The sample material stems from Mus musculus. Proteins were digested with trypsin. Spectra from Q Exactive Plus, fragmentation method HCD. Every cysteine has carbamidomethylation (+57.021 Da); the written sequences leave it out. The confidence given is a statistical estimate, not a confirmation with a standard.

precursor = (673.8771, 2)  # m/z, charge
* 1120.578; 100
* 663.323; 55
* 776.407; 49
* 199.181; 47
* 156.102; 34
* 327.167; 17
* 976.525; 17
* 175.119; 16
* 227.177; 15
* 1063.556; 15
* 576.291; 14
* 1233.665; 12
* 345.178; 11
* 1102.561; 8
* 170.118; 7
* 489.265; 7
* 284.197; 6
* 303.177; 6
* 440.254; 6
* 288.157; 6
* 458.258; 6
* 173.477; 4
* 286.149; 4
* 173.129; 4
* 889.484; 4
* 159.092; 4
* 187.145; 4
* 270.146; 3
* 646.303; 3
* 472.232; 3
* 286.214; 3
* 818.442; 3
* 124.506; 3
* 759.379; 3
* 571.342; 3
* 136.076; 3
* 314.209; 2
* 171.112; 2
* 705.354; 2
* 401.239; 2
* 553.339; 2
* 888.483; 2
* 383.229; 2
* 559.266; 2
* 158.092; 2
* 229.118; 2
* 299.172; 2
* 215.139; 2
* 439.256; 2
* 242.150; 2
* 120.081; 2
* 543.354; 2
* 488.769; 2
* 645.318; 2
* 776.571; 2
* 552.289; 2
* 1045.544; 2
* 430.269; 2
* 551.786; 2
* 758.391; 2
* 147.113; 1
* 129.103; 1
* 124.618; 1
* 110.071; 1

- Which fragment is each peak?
  175.12 y1 +R
303.18 y2 +Q
576.29 y4 +SW
663.32 y5 +S
776.41 y6 +L
976.53 y7 +K[Lactyl]
488.77 y7^2
1063.56 y8 +S
1120.58 y9 +G
1233.67 y10 +L
227.18 b2 +IL
284.20 b3 +G
571.34 b5 +SK[Lactyl]
158.09 y1-NH3
286.15 y2-NH3
472.23 y3-NH3
559.27 y4-NH3
645.32 y5-H2O
646.30 y5-NH3
758.39 y6-H2O
759.38 y6-NH3
1045.54 y8-H2O
1102.56 y9-H2O
551.79 y9-H2O^2
553.34 b5-H2O
199.18 a2
543.35 a5
171.11 internal LG
270.15 internal SK[Lactyl]-H2O
286.21 internal K[Lactyl]L-CO
288.16 internal SK[Lactyl]
314.21 internal K[Lactyl]L
327.17 internal GSK[Lactyl]-H2O
345.18 internal GSK[Lactyl]
383.23 internal SK[Lactyl]L-H2O
401.24 internal SK[Lactyl]L
159.09 Imm-W
552.29 y9-H2O^2 isotope

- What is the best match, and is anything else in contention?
  ILGSK[Lactyl]LSSWQR (prob. 90%)